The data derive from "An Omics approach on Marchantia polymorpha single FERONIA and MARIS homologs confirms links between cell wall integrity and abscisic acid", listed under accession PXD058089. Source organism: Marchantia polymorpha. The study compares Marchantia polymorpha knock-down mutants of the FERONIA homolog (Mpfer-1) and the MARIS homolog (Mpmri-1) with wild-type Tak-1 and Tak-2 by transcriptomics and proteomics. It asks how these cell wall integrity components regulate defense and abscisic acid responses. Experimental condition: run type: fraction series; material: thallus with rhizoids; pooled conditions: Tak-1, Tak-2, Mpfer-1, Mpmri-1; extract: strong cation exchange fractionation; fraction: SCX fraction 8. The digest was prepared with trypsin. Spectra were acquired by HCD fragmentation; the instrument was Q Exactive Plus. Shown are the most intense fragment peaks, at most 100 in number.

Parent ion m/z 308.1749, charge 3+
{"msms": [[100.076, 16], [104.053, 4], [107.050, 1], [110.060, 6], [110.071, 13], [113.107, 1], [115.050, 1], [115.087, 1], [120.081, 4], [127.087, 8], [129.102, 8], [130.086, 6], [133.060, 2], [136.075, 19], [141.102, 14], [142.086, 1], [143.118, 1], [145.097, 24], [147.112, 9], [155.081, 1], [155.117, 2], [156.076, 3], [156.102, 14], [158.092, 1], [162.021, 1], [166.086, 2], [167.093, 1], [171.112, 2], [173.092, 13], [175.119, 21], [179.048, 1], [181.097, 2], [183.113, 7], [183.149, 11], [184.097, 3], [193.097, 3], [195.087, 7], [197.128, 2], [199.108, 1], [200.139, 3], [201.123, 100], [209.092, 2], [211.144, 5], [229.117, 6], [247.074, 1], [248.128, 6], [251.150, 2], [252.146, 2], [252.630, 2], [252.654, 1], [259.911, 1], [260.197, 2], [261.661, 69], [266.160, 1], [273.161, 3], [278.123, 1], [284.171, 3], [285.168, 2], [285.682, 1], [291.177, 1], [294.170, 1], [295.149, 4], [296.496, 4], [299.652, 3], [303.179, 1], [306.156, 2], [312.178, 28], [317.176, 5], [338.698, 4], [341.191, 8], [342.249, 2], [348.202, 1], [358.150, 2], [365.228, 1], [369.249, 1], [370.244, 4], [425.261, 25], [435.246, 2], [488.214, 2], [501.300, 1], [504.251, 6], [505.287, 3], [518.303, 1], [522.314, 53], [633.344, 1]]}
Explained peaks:
175.119,y1 +R
312.178,y2 +H
425.261,y3 +L
522.314,y4 +P
261.661,y4++
229.117,b2 +DI
158.092,y1-NH3
294.170,y2-H2O
295.149,y2-NH3
505.287,y4-NH3
303.179,y5-H2O++
338.698,y6-H2O++
201.123,a2
145.097,int(AT-CO)
155.081,int(AT-H2O)
171.112,int(TP-CO)
173.092,int(AT)
181.097,int(TP-H2O)
183.149,int(PL-CO)
199.108,int(TP)
211.144,int(PL)
251.150,int(LH)
348.202,int(PLH)
110.071,immonium H
Likeliest peptide: DIATPLHR
Assignment confidence: 99%
Competing matches: -
Formula: C40H67N13O12
Theoretical neutral mass: 921.5032 Da
Error: -0.4 ppm
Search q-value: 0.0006
Protein match: Nucleoporin autopeptidase (AXG93_2490s1180, A0A176W5L6)
Position in protein: 752-759
Organism: Marchantia polymorpha
Order not fixed by the main ion series: D1-I2, A3-T4